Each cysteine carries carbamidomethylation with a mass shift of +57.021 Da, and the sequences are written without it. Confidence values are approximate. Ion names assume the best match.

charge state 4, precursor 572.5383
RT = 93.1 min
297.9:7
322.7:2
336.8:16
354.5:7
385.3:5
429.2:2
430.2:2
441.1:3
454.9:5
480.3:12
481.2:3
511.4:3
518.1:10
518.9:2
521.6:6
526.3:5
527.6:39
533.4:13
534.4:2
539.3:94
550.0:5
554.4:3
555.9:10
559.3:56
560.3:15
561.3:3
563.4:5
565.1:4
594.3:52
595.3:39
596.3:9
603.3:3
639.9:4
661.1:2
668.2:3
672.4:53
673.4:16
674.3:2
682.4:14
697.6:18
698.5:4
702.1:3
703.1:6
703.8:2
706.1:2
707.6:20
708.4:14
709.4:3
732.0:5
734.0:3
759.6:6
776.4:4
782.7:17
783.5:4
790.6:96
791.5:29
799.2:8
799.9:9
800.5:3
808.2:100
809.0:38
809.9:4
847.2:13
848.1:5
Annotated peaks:
y4 480.3
y5 +N 594.3
y12²⁺ 759.6
y13²⁺ +P 808.2
y13³⁺ 539.3
b4 430.2
b5 +E 559.3
b6 +L 672.4
b6²⁺ 336.8
b11²⁺ 639.9
b12²⁺ +D 697.6
b13²⁺ +W 790.6
b13³⁺ 527.6
b14²⁺ +L 847.2
y4+i 481.2
b5+i 560.3
b6+i 673.4
Rank 1: RSVSELPIMHQDWLNGKEF selected as M+1, probability 45%; else RSVSELPIMHQDWLN[Deamidated]GKEF, probability 40%
Neutral mass: 2286.124 Da (M+1 peak)

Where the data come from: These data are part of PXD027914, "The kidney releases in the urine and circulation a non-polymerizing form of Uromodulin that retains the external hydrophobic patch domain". The sample was prepared from Homo sapiens. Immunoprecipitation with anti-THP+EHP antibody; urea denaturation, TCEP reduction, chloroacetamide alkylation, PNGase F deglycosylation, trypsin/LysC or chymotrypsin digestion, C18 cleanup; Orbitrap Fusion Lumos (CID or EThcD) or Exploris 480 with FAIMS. The protein sample was treated with chymotrypsin for digestion. The spectra were recorded with CID fragmentation. Fragment masses are of low resolution, good to about 0.5 m/z.